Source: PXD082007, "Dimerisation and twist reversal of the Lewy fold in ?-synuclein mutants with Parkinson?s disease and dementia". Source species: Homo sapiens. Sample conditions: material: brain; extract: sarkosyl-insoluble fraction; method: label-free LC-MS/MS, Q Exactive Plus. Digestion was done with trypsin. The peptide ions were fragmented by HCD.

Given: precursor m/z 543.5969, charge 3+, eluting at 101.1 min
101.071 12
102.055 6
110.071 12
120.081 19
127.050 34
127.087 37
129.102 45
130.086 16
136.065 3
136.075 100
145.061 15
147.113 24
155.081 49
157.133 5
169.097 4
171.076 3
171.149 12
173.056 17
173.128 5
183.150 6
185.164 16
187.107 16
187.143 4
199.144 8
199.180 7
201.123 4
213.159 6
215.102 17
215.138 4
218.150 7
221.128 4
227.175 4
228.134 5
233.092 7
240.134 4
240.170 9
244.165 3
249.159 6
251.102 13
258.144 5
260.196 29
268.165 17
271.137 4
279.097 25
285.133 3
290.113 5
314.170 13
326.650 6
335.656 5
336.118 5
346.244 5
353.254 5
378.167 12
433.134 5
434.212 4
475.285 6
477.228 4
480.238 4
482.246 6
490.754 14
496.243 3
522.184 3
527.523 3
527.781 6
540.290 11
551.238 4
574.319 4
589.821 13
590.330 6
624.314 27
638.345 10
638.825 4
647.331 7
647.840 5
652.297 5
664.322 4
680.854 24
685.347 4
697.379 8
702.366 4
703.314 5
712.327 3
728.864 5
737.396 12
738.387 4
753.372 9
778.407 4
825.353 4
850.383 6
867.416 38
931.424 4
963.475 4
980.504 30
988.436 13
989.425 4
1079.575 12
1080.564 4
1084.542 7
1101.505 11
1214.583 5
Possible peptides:
  GDYDVVINDYEKAK (prob. 99%)
Molecular formula: C72H109N17O26; Calculated monoisotopic mass: 1627.7730 Da; Intensity explained: 42%; Cleavages seen: 12 of 13; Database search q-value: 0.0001; Protein match: Exocyst complex component 2 (EXOC2, Q96KP1); Location: 297-310; Species: Homo sapiens
Identified fragments: E immonium = 102.055 | y1-H2O = 129.102 | y1-NH3 = 130.086 | Y immonium = 136.075 | a2 = 145.061 | y1 = 147.113 | b2 = 173.056 | y2-NH3 = 201.123 | y2 = 218.150 | internal-DVV = 314.170 | b3 = 336.118 | y3 = 346.244 | internal-YDV = 378.167 | b4-H2O = 433.134 | y7 2+ = 434.212 | y4 = 475.285 | y8-NH3 2+ = 482.246 | y8 2+ = 490.754 | internal-NDYE = 522.184 | y9 2+ = 540.290 | y10 2+ = 589.821 | y5 = 638.345 | y11-NH3 2+ = 638.825 | y11 2+ = 647.331 | y12 2+ = 728.864 | y6 = 753.372 | y7-NH3 = 850.383 | y7 = 867.416 | y8-NH3 = 963.475 | y8 = 980.504 | y9 = 1079.575